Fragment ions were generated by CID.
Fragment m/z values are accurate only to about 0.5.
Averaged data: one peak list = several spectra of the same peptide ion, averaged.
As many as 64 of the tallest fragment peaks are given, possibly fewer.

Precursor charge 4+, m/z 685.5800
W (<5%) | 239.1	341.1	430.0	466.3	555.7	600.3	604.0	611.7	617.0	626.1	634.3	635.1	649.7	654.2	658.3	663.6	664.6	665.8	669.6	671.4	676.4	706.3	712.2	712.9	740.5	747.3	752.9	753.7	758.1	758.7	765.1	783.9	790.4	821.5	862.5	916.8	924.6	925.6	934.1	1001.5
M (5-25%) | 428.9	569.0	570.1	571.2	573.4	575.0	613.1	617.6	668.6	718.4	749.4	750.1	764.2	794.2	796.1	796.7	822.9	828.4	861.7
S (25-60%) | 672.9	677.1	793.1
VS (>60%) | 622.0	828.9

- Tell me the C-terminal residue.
  Arginine (R)

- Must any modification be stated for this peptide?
  No, none.

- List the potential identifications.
  QQPPHSSQQHSETQGPEFSRPPPR (very strong, 99%)

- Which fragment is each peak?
  b2-H2O 239.1; y7^2 428.9; y4 466.3; b5-H2O or y10^2 570.1; y16^3 617.6; b11^2 622.0; y19^3 718.4; y13^2 749.4; y14^2 793.1; y22^3 828.4; y15^2 861.7; y16^2 925.6; b9-NH3 1001.5

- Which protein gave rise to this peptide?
  Ubiquinone biosynthesis protein COQ9, mitochondrial (Coq9, Q68FT1), residues 52 to 75.

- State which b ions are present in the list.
  b11.

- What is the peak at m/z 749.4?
  The annotation at m/z 749.4 is y13^2, which stands for the last 13 residues (ETQGPEFSRPPPR), charge 2+.

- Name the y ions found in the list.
  y4, y7, y13, y14, y15, y16, y19 and y22.